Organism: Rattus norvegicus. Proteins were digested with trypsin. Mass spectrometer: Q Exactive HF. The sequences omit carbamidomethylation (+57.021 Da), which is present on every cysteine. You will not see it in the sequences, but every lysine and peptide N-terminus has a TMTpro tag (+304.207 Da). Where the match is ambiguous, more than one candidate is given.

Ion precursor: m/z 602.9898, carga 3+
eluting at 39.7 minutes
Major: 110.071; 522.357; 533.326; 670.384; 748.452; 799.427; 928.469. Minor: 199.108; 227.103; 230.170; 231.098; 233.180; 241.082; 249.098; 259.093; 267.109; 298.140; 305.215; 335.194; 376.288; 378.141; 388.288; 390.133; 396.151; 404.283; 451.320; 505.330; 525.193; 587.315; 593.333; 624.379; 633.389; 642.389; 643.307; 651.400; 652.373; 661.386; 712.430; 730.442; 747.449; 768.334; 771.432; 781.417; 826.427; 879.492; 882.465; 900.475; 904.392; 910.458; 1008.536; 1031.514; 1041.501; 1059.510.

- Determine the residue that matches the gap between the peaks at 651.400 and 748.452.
  Observed 97.052, residue mass 97.053, matched to proline (P).

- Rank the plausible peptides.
  VEHEEMPEAK
Probability: 99%

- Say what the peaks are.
  110.071 -> imm. H; 199.108 -> int(PE-28); 227.103 -> int(PE); 231.098 -> int(EE-28); 241.082 -> int(EE-18); 249.098 -> int(EH-18); 259.093 -> int(EE); 267.109 -> int(EH); 298.140 -> int(PEA); 305.215 -> tag ion; 376.288 -> a1; 378.141 -> int(EHE-18); 390.133 -> int(EEM); 396.151 -> int(EHE); 404.283 -> b1; 451.320 -> y1; 505.330 -> a2; 522.357 -> y2; 525.193 -> int(EHEE); 533.326 -> b2; 633.389 -> y3-18; 642.389 -> a3; 643.307 -> b8^2+; 651.400 -> y3; 652.373 -> b3-18; 670.384 -> b3; 730.442 -> y4-18; 748.452 -> y4; 771.432 -> a4; 781.417 -> b4-18; 799.427 -> b4; 879.492 -> y5; 900.475 -> a5; 910.458 -> b5-18; 928.469 -> b5; 1008.536 -> y6; 1031.514 -> a6; 1041.501 -> b6-18; 1059.510 -> b6

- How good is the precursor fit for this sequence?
  The m/z calculates to 602.9899, so the error is -0.2 ppm.

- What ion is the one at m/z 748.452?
  You are looking at y4 at m/z 748.452, which corresponds to the last 4 residues (PEAK), charge 1+.

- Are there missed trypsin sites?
  Zero.